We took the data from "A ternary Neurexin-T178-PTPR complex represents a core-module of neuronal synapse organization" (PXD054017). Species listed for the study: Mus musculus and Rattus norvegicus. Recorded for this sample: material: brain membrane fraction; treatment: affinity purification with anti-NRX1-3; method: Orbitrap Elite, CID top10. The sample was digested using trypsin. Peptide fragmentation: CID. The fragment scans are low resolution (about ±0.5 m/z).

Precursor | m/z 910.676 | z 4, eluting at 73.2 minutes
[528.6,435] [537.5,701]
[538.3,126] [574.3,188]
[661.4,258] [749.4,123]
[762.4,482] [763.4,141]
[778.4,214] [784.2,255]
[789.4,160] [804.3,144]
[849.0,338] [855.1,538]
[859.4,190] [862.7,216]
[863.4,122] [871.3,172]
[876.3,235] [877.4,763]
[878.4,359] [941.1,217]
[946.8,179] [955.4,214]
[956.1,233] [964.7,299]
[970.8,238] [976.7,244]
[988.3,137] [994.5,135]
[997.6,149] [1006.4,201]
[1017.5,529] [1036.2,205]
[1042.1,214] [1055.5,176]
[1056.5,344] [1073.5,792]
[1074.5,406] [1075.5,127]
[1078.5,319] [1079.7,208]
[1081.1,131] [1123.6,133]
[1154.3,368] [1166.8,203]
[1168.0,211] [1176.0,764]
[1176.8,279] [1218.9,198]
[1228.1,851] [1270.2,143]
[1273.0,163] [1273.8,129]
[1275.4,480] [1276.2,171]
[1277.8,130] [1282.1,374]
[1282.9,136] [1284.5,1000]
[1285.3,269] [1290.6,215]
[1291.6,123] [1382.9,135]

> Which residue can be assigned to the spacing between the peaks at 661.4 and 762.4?
Subtraction gives 101.0, which matches the residue mass of threonine (T) (101.0).

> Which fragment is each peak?
* 537.5 = y10(2+)
* 574.3 = y5
* 661.4 = y6
* 749.4 = b7
* 762.4 = y7
* 763.4 = y7 M+1
* 855.1 = y22(3+)
* 859.4 = y8-H2O
* 862.7 = y15(2+)
* 877.4 = y8
* 878.4 = y8 M+1
* 1055.5 = y10-H2O
* 1073.5 = y10
* 1074.5 = y10 M+1
* 1078.5 = b11
* 1079.7 = b11 M+1
* 1154.3 = b21(2+)
* 1176.0 = y20(2+)
* 1275.4 = b23-H2O(2+)
* 1284.5 = b23(2+)
* 1290.6 = b13
* 1291.6 = b13 M+1

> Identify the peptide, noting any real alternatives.
TATMLC[+57.0215]AASGNPDPEITWFKDFLPVDTSNNNGR (prob. 99%)

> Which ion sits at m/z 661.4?
The peak at m/z 661.4 belongs to y6, i.e. the last 6 residues (SNNNGR), charge 1+.

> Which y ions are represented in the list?
y5, y6, y7, y8, y10, y15, y20 and y22.

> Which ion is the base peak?
The peak at m/z 1284.5 comes from b23(2+), that is, the first 23 residues (TATMLCAASGNPDPEITWFKDFL), charge 2+.